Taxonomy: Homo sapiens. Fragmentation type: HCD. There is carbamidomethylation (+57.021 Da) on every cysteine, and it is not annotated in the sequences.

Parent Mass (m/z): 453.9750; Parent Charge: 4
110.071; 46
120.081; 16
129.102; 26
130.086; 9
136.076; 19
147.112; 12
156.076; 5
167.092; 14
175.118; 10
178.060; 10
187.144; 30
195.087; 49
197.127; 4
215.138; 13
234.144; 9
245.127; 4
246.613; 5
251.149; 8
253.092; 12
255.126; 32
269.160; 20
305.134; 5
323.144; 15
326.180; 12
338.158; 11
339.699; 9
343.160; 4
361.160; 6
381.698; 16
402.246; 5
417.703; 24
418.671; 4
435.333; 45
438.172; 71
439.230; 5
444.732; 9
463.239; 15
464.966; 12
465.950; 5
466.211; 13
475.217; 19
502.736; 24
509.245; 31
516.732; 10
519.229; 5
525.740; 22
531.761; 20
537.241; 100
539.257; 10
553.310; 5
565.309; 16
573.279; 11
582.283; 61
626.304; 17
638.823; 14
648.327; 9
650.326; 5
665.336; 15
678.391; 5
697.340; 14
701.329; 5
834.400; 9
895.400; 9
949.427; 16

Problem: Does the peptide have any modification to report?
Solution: No modification to report.

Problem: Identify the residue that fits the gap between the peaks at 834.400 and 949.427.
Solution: Measured gap 115.027 versus residue mass 115.027: a match to aspartate (D).

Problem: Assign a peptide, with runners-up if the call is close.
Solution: GHQDVITLDHAYHGHL, probability 99%

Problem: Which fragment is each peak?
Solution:
269.160,y2
326.180,y3
463.239,y4
626.304,y5
697.340,y6
834.400,y7
417.703,y7++
949.427,y8
475.217,y8++
531.761,y9++
582.283,y10++
638.823,y11++
195.087,b2
323.144,b3
438.172,b4
537.241,b5
650.326,b6
251.149,y2-H2O
466.211,y8-H2O++
573.279,y10-H2O++
305.134,b3-H2O
519.229,b5-H2O
167.092,a2
509.245,a5
187.144,int. IT-CO
197.127,int. IT-H2O
215.138,int. IT
253.092,int. DH
343.160,int. QDV
110.071,imm(H)
136.076,imm(Y)

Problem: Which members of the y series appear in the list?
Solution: y2, y3, y4, y5, y6, y7, y8, y9, y10 and y11.

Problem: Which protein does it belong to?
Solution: Ethanolamine-phosphate phospho-lyase (ETNPPL, Q8TBG4), residues 128 to 143.

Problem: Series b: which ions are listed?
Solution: b2, b3, b4, b5 and b6.

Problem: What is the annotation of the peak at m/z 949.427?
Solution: m/z 949.427 = y8; the last 8 residues (DHAYHGHL), charge 1+.